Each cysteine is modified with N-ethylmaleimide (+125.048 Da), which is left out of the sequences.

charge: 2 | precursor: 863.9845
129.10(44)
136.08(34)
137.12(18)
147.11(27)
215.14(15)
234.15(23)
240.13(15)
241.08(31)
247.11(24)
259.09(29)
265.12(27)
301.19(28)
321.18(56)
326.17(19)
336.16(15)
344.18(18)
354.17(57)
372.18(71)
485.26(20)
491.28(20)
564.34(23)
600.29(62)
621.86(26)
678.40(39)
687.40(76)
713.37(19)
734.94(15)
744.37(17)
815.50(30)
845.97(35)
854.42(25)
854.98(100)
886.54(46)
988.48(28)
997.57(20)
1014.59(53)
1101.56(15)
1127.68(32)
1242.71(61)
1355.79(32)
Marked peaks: 147.11 -> y1 +K, 234.15 -> y2 +S, 321.18 -> y3 +S, 491.28 -> y5 +AV, 687.40 -> y7 +PV, 815.50 -> y8 +K, 886.54 -> y9 +A, 1014.59 -> y10 +Q, 1127.68 -> y11 +I, 564.34 -> y11^2, 1242.71 -> y12 +D, 621.86 -> y12^2, 1355.79 -> y13 +I, 678.40 -> y13^2, 734.94 -> y14^2 +I, 259.09 -> b2 +[Acetyl]-ES, 372.18 -> b3 +I, 485.26 -> b4 +I, 600.29 -> b5 +D, 713.37 -> b6 +I, 129.10 -> y1-H2O, 997.57 -> y10-NH3, 241.08 -> b2-H2O, 354.17 -> b3-H2O, 344.18 -> a3, 854.98 -> precursor-H2O^2
Best hit: [Acetyl]-ESIIDIQAKPVAVSSK, 90%
Modified residues: acetylation on the N-terminus | Elemental formula: C76H131N19O26 | Calculated mass: 1725.9513 Da | Matched intensity: 77% | Bonds covered: 12 of 15 | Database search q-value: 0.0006 | Protein match: Aspartate--tRNA ligase, cytoplasmic (AspRS, Q9XYM1) | Taxon: Drosophila melanogaster | Precursor neutral mass: 1725.954 Da | Order not fixed by the main ion series: E1-S2, P10-V11, A12-V13

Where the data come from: Organism(s): Drosophila melanogaster. Recorded for this sample: strain: S2R+; material: cells; silac mix: Hakai knockdown (heavy) vs lacZ control knockdown (light), forward. Enzymatic digestion was performed using trypsin. Spectra were acquired by HCD fragmentation; the instrument was Q Exactive Plus.